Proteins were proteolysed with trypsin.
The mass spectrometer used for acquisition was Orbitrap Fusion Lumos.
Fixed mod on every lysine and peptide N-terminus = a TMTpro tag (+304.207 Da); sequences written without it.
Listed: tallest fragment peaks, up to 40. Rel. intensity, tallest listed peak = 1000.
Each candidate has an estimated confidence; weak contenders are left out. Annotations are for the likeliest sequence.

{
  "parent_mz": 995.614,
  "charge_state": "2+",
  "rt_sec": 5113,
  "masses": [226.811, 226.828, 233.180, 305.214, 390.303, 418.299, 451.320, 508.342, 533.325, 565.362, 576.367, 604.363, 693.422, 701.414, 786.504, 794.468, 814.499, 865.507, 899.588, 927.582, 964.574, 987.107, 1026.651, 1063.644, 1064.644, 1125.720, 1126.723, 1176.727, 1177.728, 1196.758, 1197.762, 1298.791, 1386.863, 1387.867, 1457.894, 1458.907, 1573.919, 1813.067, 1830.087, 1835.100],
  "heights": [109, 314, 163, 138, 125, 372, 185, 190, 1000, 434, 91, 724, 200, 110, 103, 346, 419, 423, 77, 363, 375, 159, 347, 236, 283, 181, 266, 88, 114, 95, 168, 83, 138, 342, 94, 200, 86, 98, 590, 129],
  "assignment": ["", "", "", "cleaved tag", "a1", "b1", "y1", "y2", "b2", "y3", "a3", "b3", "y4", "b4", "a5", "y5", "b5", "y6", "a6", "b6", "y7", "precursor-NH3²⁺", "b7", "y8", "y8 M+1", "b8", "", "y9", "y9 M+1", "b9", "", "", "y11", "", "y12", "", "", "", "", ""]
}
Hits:
1. LDAPLIVVATQGGK (99%)
Modified residues: only the fixed ones; Elemental formula: C78[13C]14H158N18[15N]4O25; Intensity explained: 74%; Bonds covered: 13 of 13; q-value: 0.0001; Neutral mass: 1989.213 Da